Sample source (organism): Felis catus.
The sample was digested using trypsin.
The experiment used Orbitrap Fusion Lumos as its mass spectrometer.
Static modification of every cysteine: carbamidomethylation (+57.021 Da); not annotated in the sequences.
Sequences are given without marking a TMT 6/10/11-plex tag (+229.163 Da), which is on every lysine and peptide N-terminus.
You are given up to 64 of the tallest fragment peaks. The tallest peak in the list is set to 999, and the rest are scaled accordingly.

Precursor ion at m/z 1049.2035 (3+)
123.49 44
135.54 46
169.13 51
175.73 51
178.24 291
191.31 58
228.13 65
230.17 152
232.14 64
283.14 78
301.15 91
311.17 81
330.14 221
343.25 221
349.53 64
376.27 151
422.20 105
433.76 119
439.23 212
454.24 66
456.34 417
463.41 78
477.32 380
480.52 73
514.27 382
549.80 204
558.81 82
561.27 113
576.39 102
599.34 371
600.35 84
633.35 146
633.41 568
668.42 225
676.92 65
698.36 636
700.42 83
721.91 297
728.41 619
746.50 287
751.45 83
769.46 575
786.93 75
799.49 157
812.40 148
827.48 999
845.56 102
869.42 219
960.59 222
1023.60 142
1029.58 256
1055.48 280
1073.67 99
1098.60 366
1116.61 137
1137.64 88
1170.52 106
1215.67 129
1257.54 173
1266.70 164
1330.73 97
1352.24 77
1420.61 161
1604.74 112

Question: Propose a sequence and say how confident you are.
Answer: LIPDTPYSVNIVALYSDGEGNPSPGQGR (99%)

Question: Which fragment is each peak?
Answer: 230.17 cleaved tag, 232.14 y2+, 283.14 internal PGQ, 301.15 internal SVN, 343.25 b1+, 456.34 b2+, 514.27 y5+, 561.27 internal PYSVN, 668.42 b4+, 698.36 y7+, 751.45 b5-H2O+, 769.46 b5+, 812.40 y8+, 869.42 y9+, 1029.58 b7+, 1055.48 y11+, 1098.60 b8-H2O+, 1116.61 b8+, 1215.67 b9+, 1257.54 y13+, 1420.61 y14+

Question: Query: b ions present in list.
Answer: b1, b2, b4, b5, b7, b8 and b9.

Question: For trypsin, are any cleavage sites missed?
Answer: None present.